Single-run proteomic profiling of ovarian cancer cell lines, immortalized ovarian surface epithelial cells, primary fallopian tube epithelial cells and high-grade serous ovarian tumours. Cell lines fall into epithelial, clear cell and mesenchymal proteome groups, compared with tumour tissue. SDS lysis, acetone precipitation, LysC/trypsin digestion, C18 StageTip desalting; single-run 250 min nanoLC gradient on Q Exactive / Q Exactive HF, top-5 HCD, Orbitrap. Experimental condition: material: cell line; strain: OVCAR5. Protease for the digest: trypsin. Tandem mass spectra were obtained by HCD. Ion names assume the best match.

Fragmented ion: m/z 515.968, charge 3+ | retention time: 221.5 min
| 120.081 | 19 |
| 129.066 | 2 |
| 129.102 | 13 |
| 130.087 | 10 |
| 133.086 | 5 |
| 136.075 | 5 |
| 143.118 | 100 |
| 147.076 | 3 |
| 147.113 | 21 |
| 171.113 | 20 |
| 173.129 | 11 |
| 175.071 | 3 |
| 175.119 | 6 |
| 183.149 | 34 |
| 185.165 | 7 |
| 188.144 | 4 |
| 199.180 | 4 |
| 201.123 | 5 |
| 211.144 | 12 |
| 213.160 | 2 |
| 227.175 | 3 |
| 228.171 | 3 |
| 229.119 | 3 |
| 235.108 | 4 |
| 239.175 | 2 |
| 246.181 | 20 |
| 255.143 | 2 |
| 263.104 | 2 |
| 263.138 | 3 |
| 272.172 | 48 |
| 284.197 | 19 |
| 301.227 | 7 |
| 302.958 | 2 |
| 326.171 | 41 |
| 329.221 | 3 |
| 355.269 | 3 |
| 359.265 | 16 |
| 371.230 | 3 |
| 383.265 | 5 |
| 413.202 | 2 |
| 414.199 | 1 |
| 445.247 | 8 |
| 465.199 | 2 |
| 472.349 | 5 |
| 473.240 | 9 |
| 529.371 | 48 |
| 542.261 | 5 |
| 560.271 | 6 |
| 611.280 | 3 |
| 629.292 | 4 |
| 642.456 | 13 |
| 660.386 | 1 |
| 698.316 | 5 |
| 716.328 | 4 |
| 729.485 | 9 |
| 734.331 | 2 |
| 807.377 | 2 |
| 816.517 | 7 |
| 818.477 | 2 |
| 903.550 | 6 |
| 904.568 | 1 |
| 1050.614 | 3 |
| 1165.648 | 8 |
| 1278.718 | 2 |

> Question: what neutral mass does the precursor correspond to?
It comes to 1544.882 Da, via (m/z − 1.00728) × 3.

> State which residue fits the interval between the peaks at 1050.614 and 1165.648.
A difference of 115.034 is observed; it matches aspartate (D), residue mass 115.027.

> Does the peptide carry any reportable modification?
No, there is none to report.

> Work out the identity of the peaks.
147.113 is y1 +K, 246.181 is y2 +V, 359.265 is y3 +I, 472.349 is y4 +I, 529.371 is y5 +G, 642.456 is y6 +L, 729.485 is y7 +S, 816.517 is y8 +S, 903.550 is y9 +S, 1050.614 is y10 +F, 1165.648 is y11 +D, 1278.718 is y12 +L, 171.113 is b2 +GI, 129.102 is y1-H2O, 130.087 is y1-NH3, 228.171 is y2-H2O, 143.118 is a2, 147.076 is internal SS-CO, 173.129 is internal SL-CO, 175.071 is internal SS, 183.149 is internal IP-CO, 185.165 is internal IV-CO, 199.180 is internal II-CO, 201.123 is internal SL, 211.144 is internal IP, 213.160 is internal IV, 227.175 is internal II, 229.119 is internal LD, 235.108 is internal FS, 263.104 is internal DF, 284.197 is internal LGI, 326.171 is internal PLD, 371.230 is internal SLGI, 383.265 is internal GIIV, 473.240 is internal PLDF, 560.271 is internal PLDFS, 120.081 is F immonium

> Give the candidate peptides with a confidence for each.
#1 GIPLDFSSSLGIIVK - confident, 99%

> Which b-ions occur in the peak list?
b2.

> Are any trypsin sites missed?
Zero.